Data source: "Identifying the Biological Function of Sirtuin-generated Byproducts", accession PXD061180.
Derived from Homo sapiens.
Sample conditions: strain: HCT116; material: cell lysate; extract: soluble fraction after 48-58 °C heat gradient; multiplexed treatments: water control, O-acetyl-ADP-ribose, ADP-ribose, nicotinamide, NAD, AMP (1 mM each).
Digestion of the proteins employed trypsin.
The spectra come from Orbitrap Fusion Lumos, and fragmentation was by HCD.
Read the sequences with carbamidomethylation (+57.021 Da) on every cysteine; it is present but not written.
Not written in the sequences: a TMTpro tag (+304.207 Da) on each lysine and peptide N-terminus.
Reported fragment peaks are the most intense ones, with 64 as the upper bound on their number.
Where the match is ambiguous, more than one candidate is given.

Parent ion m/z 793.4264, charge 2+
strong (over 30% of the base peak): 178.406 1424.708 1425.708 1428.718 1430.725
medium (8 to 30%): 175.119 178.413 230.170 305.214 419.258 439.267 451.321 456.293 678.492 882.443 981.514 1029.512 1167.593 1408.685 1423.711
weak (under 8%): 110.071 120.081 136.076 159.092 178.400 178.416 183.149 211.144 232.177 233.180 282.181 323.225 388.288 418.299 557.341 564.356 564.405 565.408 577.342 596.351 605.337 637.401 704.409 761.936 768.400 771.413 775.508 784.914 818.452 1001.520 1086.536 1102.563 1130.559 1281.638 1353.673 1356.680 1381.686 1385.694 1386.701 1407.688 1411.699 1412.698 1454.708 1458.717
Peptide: NWYNFTPLAR, probability 99%
Mods: only the fixed ones | Monoisotopic mass: 1584.8374 Da | Precursor error: +0.6 ppm | Measured neutral mass: 1584.838 Da | Specificity: one end was not made by the enzyme | Order not fixed by the main ion series: P7-A9
Peak annotations: 175.119 y1 | 419.258 b1 | 1167.593 y9 | 981.514 y8 | 305.214 whole tag | 882.443 b4 | 439.267 y4-NH3 | 1029.512 b5 | 456.293 y4 | 605.337 b2 | 784.914 precursor-NH3++ | 1130.559 b6 | 818.452 y7 | 120.081 imm. F | 577.342 a2 | 136.076 imm. Y | 768.400 b3 | 1001.520 a5 | 704.409 y6 | 557.341 y5 | 282.181 int. PLA | 1102.563 a6 | 159.092 imm. W